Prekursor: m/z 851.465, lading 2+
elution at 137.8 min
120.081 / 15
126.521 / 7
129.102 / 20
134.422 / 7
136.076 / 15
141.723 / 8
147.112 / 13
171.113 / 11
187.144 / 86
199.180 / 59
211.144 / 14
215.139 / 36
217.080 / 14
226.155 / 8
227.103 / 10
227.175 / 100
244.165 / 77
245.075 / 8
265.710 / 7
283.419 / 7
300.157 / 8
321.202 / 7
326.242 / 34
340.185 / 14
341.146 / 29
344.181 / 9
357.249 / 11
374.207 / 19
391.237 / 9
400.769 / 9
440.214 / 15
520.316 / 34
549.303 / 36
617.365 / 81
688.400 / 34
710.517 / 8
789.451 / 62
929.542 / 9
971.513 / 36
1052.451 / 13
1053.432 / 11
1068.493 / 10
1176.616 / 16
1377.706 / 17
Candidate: LLVAESC[+57.0215]GALAPYLPK (confidence 99%)
Elemental formula: C78H128N18O22S | Calculated monoisotopic mass: 1700.9171 Da | Cleavages seen: 10 of 15 | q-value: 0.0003 | Species: Mus musculus | Precursor neutral mass: 1700.915 Da
Annotation:
120.081 / 15 ?
126.521 / 7 ?
129.102 / 20 y1-18
134.422 / 7 ?
136.076 / 15 Y immonium
141.723 / 8 ?
147.112 / 13 y1
171.113 / 11 int(VA)
187.144 / 86 ?
199.180 / 59 a2
211.144 / 14 int(LP)
215.139 / 36 ?
217.080 / 14 int(ES)
226.155 / 8 y2-18
227.103 / 10 ?
227.175 / 100 b2
244.165 / 77 y2
245.075 / 8 ?
265.710 / 7 ?
283.419 / 7 ?
300.157 / 8 int(VAE)
321.202 / 7 ?
326.242 / 34 b3
340.185 / 14 ?
341.146 / 29 ?
344.181 / 9 ?
357.249 / 11 y3
374.207 / 19 int(PYL)
391.237 / 9 ?
400.769 / 9 ?
440.214 / 15 ?
520.316 / 34 y4
549.303 / 36 ?
617.365 / 81 y5
688.400 / 34 y6
710.517 / 8 ?
789.451 / 62 ?
929.542 / 9 y9
971.513 / 36 ?
1052.451 / 13 ?
1053.432 / 11 ?
1068.493 / 10 ?
1176.616 / 16 y11
1377.706 / 17 ?

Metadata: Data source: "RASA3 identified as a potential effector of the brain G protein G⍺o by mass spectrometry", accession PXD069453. The sample under study is from Mus musculus. Recorded for this sample: material: whole brain lysate immunoprecipitate; treatment: anti-Gαo IP, GTPγS; dose: 100 µM nucleotide; extract: gel plug in-gel tryptic digest. Proteolysis: trypsin. Fragment spectra were generated by HCD and measured on Q Exactive Plus.